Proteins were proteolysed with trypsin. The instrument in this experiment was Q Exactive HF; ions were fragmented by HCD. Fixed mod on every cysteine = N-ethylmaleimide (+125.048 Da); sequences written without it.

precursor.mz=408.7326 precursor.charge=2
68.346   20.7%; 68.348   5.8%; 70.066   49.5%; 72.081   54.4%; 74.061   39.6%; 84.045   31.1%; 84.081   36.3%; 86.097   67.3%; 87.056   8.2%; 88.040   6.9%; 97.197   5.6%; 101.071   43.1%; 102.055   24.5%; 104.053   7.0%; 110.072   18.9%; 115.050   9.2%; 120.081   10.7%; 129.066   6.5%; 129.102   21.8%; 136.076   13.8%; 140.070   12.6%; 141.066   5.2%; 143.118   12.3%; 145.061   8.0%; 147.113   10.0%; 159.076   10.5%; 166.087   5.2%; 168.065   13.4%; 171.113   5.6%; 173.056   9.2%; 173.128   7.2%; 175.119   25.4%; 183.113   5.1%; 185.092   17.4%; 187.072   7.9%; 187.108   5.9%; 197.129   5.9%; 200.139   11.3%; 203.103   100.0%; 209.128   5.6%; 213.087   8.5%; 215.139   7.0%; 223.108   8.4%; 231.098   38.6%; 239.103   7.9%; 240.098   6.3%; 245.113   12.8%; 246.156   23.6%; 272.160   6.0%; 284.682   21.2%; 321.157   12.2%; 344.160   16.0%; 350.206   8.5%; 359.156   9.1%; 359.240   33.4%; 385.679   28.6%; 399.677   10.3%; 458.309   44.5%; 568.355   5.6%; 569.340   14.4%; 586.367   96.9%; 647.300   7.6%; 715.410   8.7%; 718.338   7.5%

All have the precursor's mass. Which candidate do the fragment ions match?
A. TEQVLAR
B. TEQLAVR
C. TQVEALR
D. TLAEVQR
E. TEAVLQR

Pick A, TEQVLAR.

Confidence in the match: 0.99
Labelled peaks:
m/z 72.081: immonium V
m/z 74.061: a1
m/z 84.045: immonium E-18
m/z 86.097: immonium L/I
m/z 101.071: immonium Q
m/z 102.055: immonium E
m/z 175.119: y1
m/z 203.103: a2
m/z 213.087: b2-18
m/z 231.098: b2
m/z 246.156: y2
m/z 359.156: b3
m/z 359.240: y3
m/z 458.309: y4
m/z 569.340: y5-17
m/z 586.367: y5
m/z 715.410: y6